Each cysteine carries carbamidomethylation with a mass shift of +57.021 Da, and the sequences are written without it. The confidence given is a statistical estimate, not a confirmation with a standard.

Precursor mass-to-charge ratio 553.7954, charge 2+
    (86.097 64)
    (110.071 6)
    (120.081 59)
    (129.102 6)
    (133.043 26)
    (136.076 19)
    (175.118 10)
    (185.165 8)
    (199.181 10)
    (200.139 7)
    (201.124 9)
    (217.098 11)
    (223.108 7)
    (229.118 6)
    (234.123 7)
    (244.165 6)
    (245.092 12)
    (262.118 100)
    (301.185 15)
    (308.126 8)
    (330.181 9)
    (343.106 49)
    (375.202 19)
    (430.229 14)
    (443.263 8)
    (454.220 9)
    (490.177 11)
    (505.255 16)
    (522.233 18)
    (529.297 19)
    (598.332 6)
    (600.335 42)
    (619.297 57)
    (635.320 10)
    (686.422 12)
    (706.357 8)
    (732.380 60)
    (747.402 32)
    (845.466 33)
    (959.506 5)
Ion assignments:
175.118 → y1+ +R
505.255 → y4+ +GIC
619.297 → y5+ +N
732.380 → y6+ +I
845.466 → y7+ +I
959.506 → y8+ +N
262.118 → b2+ +FN
375.202 → b3+ +I
245.092 → b2-NH3+
234.123 → a2+
86.097 → imm L/I
120.081 → imm F
133.043 → imm C(cam)
Suggested sequence: FNIINGICR, fairly high
Modified residues: only the fixed ones
Molecular formula: C48H79N15O13S
Explained intensity: 56%
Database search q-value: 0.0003
Order taken from the database: G6-C8

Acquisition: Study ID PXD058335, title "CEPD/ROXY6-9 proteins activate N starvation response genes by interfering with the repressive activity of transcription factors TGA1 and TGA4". Taxon: Arabidopsis thaliana. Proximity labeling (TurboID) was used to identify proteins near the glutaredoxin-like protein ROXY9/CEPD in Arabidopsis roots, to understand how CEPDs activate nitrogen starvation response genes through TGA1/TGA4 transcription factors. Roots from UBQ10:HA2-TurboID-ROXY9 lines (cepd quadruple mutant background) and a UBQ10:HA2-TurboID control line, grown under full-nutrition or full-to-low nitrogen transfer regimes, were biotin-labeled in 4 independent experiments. The sample: strain: Col-0; material: root; treatment: biotin 150 µM, 1 h; extract: streptavidin pull-down of biotinylated proteins. Enzymatic digestion was performed using trypsin. Measured on Q Exactive HF. Where isotope peaks gave a fragment's charge, it was converted to its singly charged m/z.